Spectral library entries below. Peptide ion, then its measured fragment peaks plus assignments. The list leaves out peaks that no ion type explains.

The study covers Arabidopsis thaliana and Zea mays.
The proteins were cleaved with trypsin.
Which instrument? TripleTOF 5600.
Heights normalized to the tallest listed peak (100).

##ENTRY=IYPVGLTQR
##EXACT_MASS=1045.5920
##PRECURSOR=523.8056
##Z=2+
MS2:
169.137 16 internal PV-CO
197.129 7 internal PV
249.164 49 a2
254.155 6 internal PVG
277.163 16 b2
337.202 2 y6++
374.216 5 b3
387.207 3 y3-NH3
404.231 6 y3
517.307 6 y4
556.322 3 y5-H2O
557.319 4 y5-NH3
574.329 100 y5
643.398 3 b6
673.394 32 y6
726.429 2 b7-H2O
753.450 7 y7-NH3
770.453 51 y7
915.502 2 y8-H2O
933.526 5 y8
Certainty: confident

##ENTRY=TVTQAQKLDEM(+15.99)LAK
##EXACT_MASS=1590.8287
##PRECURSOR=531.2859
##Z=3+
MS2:
173.132 47 a2
201.126 25 b2
230.119 14 internal TQ
331.237 7 y3
429.212 10 internal TQAQ
460.261 7 y4-H2O
478.284 7 y4
525.291 18 precursor-H2O+++
722.357 19 y6
745.895 9 y13++
771.429 11 y7-CH4SO
835.407 9 y7
963.533 14 y8
1074.590 9 y9-NH3
1091.568 12 y9
1162.603 11 y10
1273.626 14 y11-NH3
1290.686 21 y11
1327.745 35 y12-CH4SO
1391.705 100 y12
Certainty: confident

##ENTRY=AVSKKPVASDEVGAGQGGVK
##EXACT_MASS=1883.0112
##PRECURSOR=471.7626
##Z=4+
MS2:
129.106 8 y1-H2O
143.120 13 a2
147.117 5 y1
171.118 9 b2
186.089 5 internal GQ
203.070 5 internal SD
216.139 5 internal SK
258.145 6 b3
303.199 6 y3
360.226 23 y4
488.289 10 y5
492.302 6 b10++
528.278 5 y6-NH3
545.296 66 y6
616.347 38 y7
673.359 100 y8
710.466 6 b7
781.500 10 b8
942.530 35 precursor++
965.535 6 b10-H2O
983.538 15 b10
1084.621 11 a11
1112.595 69 b11
1194.658 6 b12-NH3
1211.674 13 b12
1240.708 6 a13
1268.693 36 b13
Certainty: confident

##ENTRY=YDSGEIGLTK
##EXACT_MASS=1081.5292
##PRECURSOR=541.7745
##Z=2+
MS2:
136.080 47 a1
137.081 4 a1 isotope
251.101 35 a2
274.103 11 internal SGE
279.103 49 b2
361.251 8 y3
366.133 5 b3
387.191 8 internal SGEI
418.259 13 y4
531.348 37 y5
534.193 7 b5-H2O
642.383 6 y6-H2O
660.386 16 y6
717.407 26 y7
722.307 4 b7
804.440 100 y8
901.453 18 y9-H2O
919.462 42 y9
Certainty: confident